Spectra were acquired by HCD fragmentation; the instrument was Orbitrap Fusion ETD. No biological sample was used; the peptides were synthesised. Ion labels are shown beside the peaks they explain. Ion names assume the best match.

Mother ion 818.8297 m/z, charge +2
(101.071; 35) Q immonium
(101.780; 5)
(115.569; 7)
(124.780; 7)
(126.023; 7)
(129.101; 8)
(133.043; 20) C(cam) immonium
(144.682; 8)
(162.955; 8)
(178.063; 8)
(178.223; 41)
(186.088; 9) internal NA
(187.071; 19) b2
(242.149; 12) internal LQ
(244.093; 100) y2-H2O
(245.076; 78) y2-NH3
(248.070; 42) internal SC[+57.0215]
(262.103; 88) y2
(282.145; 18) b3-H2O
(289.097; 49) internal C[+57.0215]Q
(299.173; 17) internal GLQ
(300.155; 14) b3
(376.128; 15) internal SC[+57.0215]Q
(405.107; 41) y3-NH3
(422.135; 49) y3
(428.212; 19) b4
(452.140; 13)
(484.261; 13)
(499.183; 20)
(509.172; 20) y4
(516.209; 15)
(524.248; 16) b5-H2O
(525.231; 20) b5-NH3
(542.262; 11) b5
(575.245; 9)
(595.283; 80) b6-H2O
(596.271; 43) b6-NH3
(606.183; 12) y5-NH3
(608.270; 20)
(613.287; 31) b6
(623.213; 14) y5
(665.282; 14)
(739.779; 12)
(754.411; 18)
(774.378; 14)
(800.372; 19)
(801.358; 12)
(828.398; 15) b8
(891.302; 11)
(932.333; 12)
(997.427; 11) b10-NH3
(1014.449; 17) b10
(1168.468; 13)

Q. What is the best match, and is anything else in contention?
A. EGLQNASQDANSC[+57.0215]QD (0.99)

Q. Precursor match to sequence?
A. Using the theoretical m/z of 818.8288, one obtains an error of +1.1 ppm.

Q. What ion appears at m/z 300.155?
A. The signal at m/z 300.155 corresponds to b3, namely the first 3 residues (EGL), charge 1+.